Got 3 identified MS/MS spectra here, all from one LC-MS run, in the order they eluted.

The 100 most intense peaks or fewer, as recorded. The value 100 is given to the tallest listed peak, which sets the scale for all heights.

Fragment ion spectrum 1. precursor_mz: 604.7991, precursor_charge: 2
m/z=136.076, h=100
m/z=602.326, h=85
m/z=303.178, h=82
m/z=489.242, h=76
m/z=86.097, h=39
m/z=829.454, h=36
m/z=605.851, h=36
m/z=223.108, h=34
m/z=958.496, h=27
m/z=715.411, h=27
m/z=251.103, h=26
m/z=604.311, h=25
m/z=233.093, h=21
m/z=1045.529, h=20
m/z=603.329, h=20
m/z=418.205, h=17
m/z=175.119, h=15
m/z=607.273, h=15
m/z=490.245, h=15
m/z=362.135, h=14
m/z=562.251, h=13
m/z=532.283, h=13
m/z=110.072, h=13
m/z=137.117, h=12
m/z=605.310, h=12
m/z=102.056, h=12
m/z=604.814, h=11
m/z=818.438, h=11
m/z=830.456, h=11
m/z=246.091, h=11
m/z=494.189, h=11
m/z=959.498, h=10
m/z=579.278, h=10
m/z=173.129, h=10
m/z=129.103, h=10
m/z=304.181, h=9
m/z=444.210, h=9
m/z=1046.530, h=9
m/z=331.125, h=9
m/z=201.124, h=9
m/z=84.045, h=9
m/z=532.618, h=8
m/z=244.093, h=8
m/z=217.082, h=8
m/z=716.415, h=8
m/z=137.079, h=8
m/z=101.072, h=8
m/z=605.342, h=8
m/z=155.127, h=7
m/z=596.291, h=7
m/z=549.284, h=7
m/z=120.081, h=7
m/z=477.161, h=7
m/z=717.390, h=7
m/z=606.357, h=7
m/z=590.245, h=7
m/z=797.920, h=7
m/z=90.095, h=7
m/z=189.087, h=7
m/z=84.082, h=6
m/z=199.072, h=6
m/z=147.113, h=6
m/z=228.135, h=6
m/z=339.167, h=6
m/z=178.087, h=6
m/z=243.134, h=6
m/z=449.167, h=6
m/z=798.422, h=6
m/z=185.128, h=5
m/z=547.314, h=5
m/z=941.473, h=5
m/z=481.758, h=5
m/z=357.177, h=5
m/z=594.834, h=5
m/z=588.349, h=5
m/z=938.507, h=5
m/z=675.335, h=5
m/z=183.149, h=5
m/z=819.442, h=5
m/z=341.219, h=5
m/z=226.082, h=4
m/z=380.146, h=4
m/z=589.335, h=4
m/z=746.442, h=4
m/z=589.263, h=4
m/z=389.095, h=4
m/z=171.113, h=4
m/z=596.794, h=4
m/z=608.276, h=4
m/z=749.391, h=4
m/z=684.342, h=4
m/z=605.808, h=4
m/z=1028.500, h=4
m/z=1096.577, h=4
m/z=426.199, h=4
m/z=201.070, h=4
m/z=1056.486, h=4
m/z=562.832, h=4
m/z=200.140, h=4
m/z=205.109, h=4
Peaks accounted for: Imm-E-H2O = 84.045 | Imm-L/I = 86.097 | Imm-Q = 101.072 | Imm-E = 102.056 | Imm-Y = 136.076 | Imm-Y 13C = 137.079 | y1 = 175.119 | internal IA = 185.128 | internal SE-CO = 189.087 | internal SE-H2O = 199.072 | internal NL-CO = 200.140 | internal SE = 217.082 | a2 = 223.108 | internal EN-H2O = 226.082 | internal NL = 228.135 | b2-H2O = 233.093 | internal EN = 244.093 | b2 = 251.103 | y2 = 303.178 | y2 13C = 304.181 | internal SEN = 331.125 | internal ENL-H2O = 339.167 | internal NLI = 341.219 | internal ENL = 357.177 | b3-H2O = 362.135 | b3 = 380.146 | y3 = 418.205 | internal SENL = 444.210 | b4-NH3 = 477.161 | y4 = 489.242 | y4 13C = 490.245 | b4 = 494.189 | a5 = 579.278 | b5-H2O = 589.263 | b5-NH3 = 590.245 | p-NH3^2 = 596.291 | p-NH3^2 13C = 596.794 | y5 = 602.326 | y5 13C = 603.329 | b5 = 607.273 | b5 13C = 608.276 | y6 = 715.411 | y6 13C = 716.415 | y7 = 829.454 | y7 13C = 830.456 | y8-NH3 = 941.473 | y8 = 958.496 | y8 13C = 959.498 | y9-NH3 = 1028.500 | y9 = 1045.529 | y9 13C = 1046.530
Rank 1: YSENLIADQR
Posterior probability: 0.99
Other contenders: nothing close
Formula: C51H81N15O19
Error: +0.3 ppm
Intensity explained: 71%

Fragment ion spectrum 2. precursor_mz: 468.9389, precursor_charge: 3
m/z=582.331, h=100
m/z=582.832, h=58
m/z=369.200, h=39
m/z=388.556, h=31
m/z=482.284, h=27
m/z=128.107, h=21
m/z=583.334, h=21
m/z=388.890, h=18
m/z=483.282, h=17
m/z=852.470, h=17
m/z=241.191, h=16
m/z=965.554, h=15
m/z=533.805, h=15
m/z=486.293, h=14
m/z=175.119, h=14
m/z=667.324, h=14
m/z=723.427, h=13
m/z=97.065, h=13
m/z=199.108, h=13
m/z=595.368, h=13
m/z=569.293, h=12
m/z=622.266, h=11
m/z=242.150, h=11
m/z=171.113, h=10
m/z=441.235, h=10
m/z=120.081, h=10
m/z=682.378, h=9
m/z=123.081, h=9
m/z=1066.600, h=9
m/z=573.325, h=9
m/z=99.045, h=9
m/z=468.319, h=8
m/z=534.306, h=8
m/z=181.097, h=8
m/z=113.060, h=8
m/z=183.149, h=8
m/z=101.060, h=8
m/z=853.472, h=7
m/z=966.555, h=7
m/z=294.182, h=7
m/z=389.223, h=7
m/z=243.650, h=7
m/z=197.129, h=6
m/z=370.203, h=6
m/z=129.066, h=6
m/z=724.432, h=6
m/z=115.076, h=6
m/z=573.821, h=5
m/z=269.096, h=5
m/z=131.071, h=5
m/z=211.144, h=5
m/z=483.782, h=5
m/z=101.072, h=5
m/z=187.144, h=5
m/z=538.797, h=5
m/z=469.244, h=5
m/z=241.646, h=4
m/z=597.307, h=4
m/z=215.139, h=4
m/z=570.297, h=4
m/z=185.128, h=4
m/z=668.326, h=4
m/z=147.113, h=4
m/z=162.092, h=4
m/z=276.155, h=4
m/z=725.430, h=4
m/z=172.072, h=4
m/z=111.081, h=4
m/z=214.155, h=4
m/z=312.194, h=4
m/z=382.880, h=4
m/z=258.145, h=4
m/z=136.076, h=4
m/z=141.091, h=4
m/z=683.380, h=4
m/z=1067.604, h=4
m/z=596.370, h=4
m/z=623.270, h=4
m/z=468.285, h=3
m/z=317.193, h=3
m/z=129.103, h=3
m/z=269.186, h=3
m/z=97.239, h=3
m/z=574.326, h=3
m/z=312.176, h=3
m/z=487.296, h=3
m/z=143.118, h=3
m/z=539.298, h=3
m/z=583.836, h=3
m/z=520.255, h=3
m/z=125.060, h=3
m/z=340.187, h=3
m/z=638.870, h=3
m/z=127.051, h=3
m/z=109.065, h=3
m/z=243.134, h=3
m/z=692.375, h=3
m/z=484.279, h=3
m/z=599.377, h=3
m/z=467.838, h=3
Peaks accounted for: a2 = 101.072 | b2 = 129.066 | internal GL-CO = 143.118 | internal GL = 171.113 | y1 = 175.119 | internal PT-H2O = 181.097 | internal LP-CO = 183.149 | internal TL-CO = 187.144 | internal TL-H2O = 197.129 | internal PT = 199.108 | internal LP = 211.144 | a3 = 214.155 | internal TL = 215.139 | y4^2 = 241.646 | b3 = 242.150 | internal LE = 243.134 | internal LPT-H2O = 294.182 | y2 = 312.176 | internal LPT = 312.194 | y3 = 369.200 | y3 13C = 370.203 | y10^3 = 388.556 | y10^3 13C = 388.890 | y10^3 13C2 = 389.223 | internal PTLE = 441.235 | y4 = 482.284 | internal LEQL = 484.279 | y9^2 = 533.805 | y9^2 13C = 534.306 | internal PTLEQ = 569.293 | internal PTLEQ 13C = 570.297 | y10-H2O^2 = 573.325 | y10^2 = 582.331 | y10^2 13C = 582.832 | y10^2 13C2 = 583.334 | y10^2 13C3 = 583.836 | y5 = 595.368 | y5 13C = 596.370 | y11^2 = 638.870 | b7 = 682.378 | b7 13C = 683.380 | y6 = 723.427 | y6 13C = 724.432 | y6 13C2 = 725.430 | y7 = 852.470 | y7 13C = 853.472 | y8 = 965.554 | y8 13C = 966.555 | y9 = 1066.600 | y9 13C = 1067.604
Rank 1: AGLPTLEQLLGHR
Posterior probability: 0.99
Other contenders: nothing close
Formula: C62H105N19O18
Error: +4.5 ppm
Intensity explained: 67%

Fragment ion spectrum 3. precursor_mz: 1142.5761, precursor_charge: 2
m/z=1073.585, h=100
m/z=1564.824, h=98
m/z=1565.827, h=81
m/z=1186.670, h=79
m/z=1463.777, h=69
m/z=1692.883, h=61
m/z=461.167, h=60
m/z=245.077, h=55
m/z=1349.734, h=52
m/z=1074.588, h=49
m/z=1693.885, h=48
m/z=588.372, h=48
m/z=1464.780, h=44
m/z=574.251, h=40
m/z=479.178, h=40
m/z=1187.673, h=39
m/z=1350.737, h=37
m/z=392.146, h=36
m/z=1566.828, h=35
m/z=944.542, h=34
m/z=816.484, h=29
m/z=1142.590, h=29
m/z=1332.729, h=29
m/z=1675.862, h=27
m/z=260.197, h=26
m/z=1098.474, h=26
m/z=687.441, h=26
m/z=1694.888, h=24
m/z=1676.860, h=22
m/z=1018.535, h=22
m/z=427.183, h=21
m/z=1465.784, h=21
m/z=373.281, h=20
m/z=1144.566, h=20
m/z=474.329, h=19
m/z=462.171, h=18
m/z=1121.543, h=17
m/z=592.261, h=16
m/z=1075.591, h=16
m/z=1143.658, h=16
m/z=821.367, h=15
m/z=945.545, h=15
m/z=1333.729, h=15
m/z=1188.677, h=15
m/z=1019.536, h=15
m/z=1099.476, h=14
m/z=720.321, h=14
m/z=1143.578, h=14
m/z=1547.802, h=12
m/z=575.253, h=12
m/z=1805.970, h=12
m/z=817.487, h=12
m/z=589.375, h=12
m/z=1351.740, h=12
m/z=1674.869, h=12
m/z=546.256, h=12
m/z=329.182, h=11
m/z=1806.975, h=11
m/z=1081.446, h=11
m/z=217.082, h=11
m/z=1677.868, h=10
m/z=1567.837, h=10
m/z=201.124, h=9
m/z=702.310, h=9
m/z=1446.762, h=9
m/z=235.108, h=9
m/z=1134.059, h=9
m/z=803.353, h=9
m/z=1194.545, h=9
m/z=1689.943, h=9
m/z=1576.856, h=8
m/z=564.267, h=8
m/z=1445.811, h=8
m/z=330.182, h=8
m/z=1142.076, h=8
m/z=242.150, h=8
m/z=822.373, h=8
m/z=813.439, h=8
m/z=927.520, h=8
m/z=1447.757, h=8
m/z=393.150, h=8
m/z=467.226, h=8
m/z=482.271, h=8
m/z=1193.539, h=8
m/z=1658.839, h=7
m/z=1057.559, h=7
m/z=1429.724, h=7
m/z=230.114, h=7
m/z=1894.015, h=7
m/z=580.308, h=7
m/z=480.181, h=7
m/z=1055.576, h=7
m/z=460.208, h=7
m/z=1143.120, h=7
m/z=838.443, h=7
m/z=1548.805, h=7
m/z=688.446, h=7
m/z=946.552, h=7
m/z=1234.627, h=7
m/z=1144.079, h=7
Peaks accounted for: internal SL = 201.124 | a2 = 217.082 | internal QT = 230.114 | internal FS = 235.108 | internal LQ = 242.150 | b2 = 245.077 | y2 = 260.197 | internal SLQ = 329.182 | y3 = 373.281 | b3 = 392.146 | b3 13C = 393.150 | b4-H2O = 461.167 | b4-H2O 13C = 462.171 | y4 = 474.329 | b4 = 479.178 | b4 13C = 480.181 | a5 = 564.267 | b5-H2O = 574.251 | b5-H2O 13C = 575.253 | y5 = 588.372 | y5 13C = 589.375 | b5 = 592.261 | y6 = 687.441 | y6 13C = 688.446 | b6-H2O = 702.310 | b6 = 720.321 | b7-H2O = 803.353 | y7 = 816.484 | y7 13C = 817.487 | b7 = 821.367 | b7 13C = 822.373 | y8-NH3 = 927.520 | y8 = 944.542 | y8 13C = 945.545 | y8 13C2 = 946.552 | y9-H2O = 1055.576 | y9 = 1073.585 | y9 13C = 1074.588 | y9 13C2 = 1075.591 | b9-NH3 = 1081.446 | b9 = 1098.474 | b9 13C = 1099.476 | p-NH3^2 = 1134.059 | y10 = 1186.670 | y10 13C = 1187.673 | y10 13C2 = 1188.677 | b10-H2O = 1193.539 | b10-H2O 13C = 1194.545 | y11 = 1349.734 | y11 13C = 1350.737 | y11 13C2 = 1351.740 | y12-NH3 = 1446.762 | y12-NH3 13C = 1447.757 | y12 = 1463.777 | y12 13C = 1464.780 | y12 13C2 = 1465.784 | y13-NH3 = 1547.802 | y13-NH3 13C = 1548.805 | y13 = 1564.824 | y13 13C = 1565.827 | y13 13C2 = 1566.828 | y13 13C3 = 1567.837 | y14-H2O = 1674.869 | y14-NH3 = 1675.862 | y14-NH3 13C = 1676.860 | y14-NH3 13C2 = 1677.868 | y14 = 1692.883 | y14 13C = 1693.885 | y14 13C2 = 1694.888 | y15 = 1805.970 | y15 13C = 1806.975
Rank 1: DEFSLQTNYIEQEVNTLLK
Posterior probability: 0.99
Other contenders: nothing close
Formula: C101H158N24O36
Error: +4.6 ppm
Intensity explained: 84%

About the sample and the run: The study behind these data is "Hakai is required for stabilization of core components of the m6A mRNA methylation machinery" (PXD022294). Sample origin: Drosophila melanogaster. The study asks how the E3 ubiquitin ligase Hakai contributes to the m6A mRNA methyltransferase complex in Drosophila S2R+ cells. Proteome analyses compared Hakai-depleted cells with lacZ dsRNA control cells using SILAC forward and reverse label swaps, and label-free proteomes were acquired for control knockdowns. Sample details: strain: S2R+; material: cells; silac mix: Hakai knockdown (heavy) vs lacZ control knockdown (light), forward. Protein digestion was performed with trypsin. The spectra come from Q Exactive Plus, and fragmentation was by HCD.